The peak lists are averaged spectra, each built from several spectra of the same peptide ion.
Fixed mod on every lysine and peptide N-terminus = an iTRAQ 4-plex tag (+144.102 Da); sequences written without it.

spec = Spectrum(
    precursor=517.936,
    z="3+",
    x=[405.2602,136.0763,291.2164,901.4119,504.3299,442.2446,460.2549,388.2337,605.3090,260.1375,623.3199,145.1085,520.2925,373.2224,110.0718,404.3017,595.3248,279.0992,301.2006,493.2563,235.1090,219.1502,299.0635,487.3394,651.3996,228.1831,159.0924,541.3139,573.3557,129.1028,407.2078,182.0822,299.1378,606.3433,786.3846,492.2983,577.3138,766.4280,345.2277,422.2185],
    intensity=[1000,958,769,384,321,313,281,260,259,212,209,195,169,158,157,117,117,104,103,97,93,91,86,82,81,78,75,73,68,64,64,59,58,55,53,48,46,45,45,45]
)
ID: DLSYYDFVNK [very strong]
Modifications: only the fixed ones
Molecular formula: C67[13C]6H106N14[15N]2O21
Calculated monoisotopic mass: 1550.7860 Da
Assigned peaks: y1+ at 291.22; y2+ at 405.26; y3+ at 504.33; y4+ at 651.40; y5+ at 766.43; b1+ at 260.14; b2+ at 373.22; b3+ at 460.25; b4+ at 623.32; b5+ at 786.38; b6+ at 901.41; y2-NH3+ at 388.23; b3-H2O+ at 442.24; b4-H2O+ at 605.31; a2+ at 345.23; a4+ at 595.32; YD internal at 279.10; immonium Y at 136.08; whole tag at 145.11

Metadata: The sample derives from Plasmodium falciparum. Precursor fragmentation: HCD.